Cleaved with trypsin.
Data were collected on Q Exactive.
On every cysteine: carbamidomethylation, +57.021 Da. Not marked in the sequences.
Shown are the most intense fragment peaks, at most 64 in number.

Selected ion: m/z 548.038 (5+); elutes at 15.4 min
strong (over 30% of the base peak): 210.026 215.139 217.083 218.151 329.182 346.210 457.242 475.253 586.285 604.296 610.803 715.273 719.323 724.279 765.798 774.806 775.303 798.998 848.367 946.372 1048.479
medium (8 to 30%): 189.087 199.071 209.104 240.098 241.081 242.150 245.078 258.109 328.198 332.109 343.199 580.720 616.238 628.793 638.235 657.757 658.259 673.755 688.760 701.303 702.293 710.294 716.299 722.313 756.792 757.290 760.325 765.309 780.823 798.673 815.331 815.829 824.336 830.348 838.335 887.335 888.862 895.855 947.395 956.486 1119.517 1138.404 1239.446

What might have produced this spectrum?
GAITDDSEEHSNSHHATVEDEEQAK - almost certain, 99%

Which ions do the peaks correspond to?
218.15 y2 | 242.15 b3 | 328.20 y3-H2O | 329.18 y3-NH3 | 332.11 internal TDD | 343.20 b4 | 346.21 y3 | 457.24 y4-H2O | 475.25 y4 | 586.29 y5-H2O | 604.30 y5 | 628.79 y11++ | 702.29 y6-NH3 | 719.32 y6 | 760.33 y20+++ | 830.35 y7-H2O | 848.37 y7 | 1048.48 y9 | 1119.52 y10